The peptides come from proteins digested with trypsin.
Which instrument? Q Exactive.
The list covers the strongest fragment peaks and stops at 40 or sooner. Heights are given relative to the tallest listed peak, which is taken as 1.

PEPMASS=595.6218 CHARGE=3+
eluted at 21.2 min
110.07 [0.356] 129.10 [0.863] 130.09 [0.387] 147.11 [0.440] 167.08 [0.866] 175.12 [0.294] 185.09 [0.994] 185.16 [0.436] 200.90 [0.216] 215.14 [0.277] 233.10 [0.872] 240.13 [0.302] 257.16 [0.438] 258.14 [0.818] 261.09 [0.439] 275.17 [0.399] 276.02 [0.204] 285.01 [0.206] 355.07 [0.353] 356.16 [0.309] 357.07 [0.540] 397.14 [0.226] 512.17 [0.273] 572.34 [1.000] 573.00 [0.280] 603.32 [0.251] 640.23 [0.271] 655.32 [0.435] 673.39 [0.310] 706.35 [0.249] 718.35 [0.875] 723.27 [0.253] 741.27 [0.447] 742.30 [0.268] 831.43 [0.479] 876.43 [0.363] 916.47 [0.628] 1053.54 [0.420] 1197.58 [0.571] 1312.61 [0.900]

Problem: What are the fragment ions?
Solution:
ion	m/z
y1	147.11
y2	275.17
y5	572.34
y6	673.39
y8	916.47
y9	1053.54
y11	1197.58
y12	1312.61
y13 2+	706.35
b2	261.09
y1-H2O	129.10
y1-NH3	130.09
y2-H2O	257.16
y2-NH3	258.14
b3-H2O	356.16
a2	233.10
int(PS-H2O)	167.08
int(PS)	185.09
int(DSGH)	397.14
Imm-H	110.07

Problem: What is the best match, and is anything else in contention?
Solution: EMLVDSGHDQTPSIQK (99%)

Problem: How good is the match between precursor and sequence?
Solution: With a calculated m/z of 595.6210, the error comes to +1.4 ppm.